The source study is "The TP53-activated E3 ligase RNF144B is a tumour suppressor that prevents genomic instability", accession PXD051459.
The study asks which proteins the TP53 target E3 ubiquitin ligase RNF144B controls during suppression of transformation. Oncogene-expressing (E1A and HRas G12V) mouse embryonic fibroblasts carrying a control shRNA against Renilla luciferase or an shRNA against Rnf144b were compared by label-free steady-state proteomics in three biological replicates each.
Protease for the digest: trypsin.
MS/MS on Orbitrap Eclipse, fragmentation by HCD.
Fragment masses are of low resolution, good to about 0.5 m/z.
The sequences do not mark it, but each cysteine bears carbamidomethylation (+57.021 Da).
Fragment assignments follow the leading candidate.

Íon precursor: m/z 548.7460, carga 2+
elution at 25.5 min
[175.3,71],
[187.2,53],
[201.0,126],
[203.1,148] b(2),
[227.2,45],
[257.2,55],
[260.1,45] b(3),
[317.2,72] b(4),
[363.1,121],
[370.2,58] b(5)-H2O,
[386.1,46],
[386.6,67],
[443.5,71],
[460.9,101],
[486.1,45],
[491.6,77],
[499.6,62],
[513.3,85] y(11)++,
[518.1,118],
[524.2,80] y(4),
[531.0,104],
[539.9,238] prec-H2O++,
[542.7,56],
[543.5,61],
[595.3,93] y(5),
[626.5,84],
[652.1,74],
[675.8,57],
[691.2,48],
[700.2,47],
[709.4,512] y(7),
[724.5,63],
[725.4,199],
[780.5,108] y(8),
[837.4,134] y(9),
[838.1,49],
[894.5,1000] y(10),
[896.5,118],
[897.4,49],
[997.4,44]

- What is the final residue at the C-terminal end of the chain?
  Arginine, written R.

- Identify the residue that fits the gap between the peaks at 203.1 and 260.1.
  The separation is 57.0, consistent with glycine (G) at residue mass 57.0.

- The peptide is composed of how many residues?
  12 residues in total.

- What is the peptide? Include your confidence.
  AMGGAGGASFDR
Confidence: 0.99

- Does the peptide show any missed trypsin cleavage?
  No site was missed.

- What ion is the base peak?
  The peak at m/z 894.5 is y(10): the last 10 residues (GGAGGASFDR), charge 1+.

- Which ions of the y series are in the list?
  y4, y5, y7, y8, y9, y10 and y11.

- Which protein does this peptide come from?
  Heterogeneous nuclear ribonucleoprotein M (Hnrnpm, Q9D0E1), residues 609 to 620.